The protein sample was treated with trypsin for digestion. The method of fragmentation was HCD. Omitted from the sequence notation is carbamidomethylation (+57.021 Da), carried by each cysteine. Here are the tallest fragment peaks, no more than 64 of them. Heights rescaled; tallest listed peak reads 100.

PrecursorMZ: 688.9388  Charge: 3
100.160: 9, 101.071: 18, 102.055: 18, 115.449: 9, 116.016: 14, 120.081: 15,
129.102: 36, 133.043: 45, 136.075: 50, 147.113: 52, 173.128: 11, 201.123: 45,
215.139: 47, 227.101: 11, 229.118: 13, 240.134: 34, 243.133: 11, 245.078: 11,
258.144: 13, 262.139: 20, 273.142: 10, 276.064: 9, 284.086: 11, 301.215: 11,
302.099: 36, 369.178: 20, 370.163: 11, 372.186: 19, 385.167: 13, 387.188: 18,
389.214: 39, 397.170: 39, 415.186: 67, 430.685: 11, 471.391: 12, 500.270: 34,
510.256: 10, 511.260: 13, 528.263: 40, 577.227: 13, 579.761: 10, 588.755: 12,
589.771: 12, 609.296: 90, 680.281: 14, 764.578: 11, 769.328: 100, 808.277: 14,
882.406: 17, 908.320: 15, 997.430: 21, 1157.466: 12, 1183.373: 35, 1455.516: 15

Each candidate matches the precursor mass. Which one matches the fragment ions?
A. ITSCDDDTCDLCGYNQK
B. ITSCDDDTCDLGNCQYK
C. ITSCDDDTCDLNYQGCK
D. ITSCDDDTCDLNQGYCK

Selected: A, ITSCDDDTCDLCGYNQK.

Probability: 0.99
Matched peaks:
101.07: imm. Q
129.10: y1-H2O
133.04: imm. C(cam)
136.08: imm. Y
147.11: y1
201.12: int. DL-CO
215.14: b2
229.12: int. DL
258.14: y2-NH3
276.06: int. CD
372.19: y3-NH3
385.17: y6^2
389.21: y3
577.23: b5
609.30: y5
769.33: y6
882.41: y7
908.32: b8
997.43: y8
1157.47: y9
1183.37: b10